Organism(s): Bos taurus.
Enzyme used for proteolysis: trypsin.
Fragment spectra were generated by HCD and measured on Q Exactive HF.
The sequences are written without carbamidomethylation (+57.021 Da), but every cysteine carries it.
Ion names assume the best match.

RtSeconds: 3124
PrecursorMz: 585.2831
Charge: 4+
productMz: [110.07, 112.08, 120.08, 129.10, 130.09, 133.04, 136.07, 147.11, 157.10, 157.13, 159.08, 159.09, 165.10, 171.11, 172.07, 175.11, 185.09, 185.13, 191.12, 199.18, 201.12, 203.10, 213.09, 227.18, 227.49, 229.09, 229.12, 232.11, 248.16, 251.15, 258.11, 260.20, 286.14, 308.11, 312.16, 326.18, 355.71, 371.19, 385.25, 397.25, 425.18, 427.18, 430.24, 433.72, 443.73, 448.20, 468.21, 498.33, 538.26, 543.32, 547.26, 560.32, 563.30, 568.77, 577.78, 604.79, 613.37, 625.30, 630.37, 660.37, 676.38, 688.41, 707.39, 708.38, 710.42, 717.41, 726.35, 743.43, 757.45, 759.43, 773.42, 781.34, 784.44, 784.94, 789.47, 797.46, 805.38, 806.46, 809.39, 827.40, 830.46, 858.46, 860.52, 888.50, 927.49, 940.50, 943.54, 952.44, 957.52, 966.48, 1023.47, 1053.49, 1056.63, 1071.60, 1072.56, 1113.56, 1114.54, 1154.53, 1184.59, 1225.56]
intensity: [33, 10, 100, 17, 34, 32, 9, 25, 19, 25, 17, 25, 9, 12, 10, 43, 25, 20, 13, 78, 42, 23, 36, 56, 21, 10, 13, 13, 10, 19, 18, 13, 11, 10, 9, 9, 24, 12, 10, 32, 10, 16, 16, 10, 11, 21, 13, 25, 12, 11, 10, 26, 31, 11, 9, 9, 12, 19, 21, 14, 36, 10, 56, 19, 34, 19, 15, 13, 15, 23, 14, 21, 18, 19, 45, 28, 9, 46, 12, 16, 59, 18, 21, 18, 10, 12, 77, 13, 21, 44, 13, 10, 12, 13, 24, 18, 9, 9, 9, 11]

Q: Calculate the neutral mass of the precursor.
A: Using (m/z − 1.00728) × 4, the mass is 2337.103 Da.

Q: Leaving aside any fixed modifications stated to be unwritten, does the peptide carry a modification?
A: No reportable modification.

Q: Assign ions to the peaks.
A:
y1 +K 147.11
y2 +L 260.20
y3 +H 397.25
y4 +Y 560.32
y5 +F 707.39
y6 +V 806.46
y7 +C 966.48
y8 +F 1113.56
y9 +A 1184.59
b2 +TT 203.10
b8 827.40
b11 +PTE 1154.53
b11++ 577.78
b12 +A 1225.56
y1-H2O 129.10
y1-NH3 130.09
b2-H2O 185.09
b8-H2O 809.39
b11-H2O++ 568.77
a2 175.11
internal-SPT 286.14
internal-DTAH 425.18
internal-FYH 448.20
Imm-H 110.07
Imm-F 120.08
Imm-C(cam) 133.04
Imm-Y 136.07

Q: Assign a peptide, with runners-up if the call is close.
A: TTDTAHLSPTEAFCVFYHLK, near certain, 99%
Likely interfering peptide: ILLAELEQLK (2+, m/z 585.36): b2 227.18, y6 759.43, y7 830.46, y8 943.54, y9 1056.63